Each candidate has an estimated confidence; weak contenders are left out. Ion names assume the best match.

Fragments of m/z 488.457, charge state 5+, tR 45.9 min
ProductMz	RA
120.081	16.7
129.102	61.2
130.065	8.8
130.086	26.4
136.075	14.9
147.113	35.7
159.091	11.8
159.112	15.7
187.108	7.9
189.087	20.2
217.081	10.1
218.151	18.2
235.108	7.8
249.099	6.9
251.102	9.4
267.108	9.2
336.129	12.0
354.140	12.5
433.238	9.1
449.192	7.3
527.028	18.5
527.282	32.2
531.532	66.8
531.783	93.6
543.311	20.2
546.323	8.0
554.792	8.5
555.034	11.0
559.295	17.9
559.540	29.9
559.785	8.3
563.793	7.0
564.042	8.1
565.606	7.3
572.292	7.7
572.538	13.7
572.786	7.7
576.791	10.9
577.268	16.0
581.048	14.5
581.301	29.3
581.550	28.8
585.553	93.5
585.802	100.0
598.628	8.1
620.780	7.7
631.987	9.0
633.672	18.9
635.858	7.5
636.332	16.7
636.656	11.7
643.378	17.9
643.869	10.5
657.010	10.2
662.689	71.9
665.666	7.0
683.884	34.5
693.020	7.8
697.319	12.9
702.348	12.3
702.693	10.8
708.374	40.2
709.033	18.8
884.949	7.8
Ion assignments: y1 147.113; y2 218.151; y4 433.238; y5 546.323; y9(2+) 543.311; y11(2+) 643.378; y17(3+) 633.672; y18(3+) 662.689; y19(3+) 708.374; b2 187.108; b11(2+) 577.268; b12(2+) 620.780; b16(3+) 598.628; y1-18 129.102; y1-17 130.086; a2 159.112; internal SEH-18 336.129; internal SEH 354.140; imm(F) 120.081
Best candidate: VSEHSGGRDLDSLHRFVLSQAK (99%)
Mods: none; Chemical formula: C104H168N34O34; Intensity explained: 32%; Bonds covered: 12 of 21; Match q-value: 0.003; Protein match: Thioredoxin domain-containing protein 5 (TXNDC5, Q8NBS9); Protein positions: 408-429; Taxon: Homo sapiens

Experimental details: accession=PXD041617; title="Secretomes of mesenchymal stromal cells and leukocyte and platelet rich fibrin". The sample under study is from Homo sapiens. Conditions of this sample: material: L-PRF conditioned medium; extract: conditioned medium, 3 kDa ultrafiltration. Digestion was done with trypsin. Acquisition: HCD on LTQ Orbitrap Elite.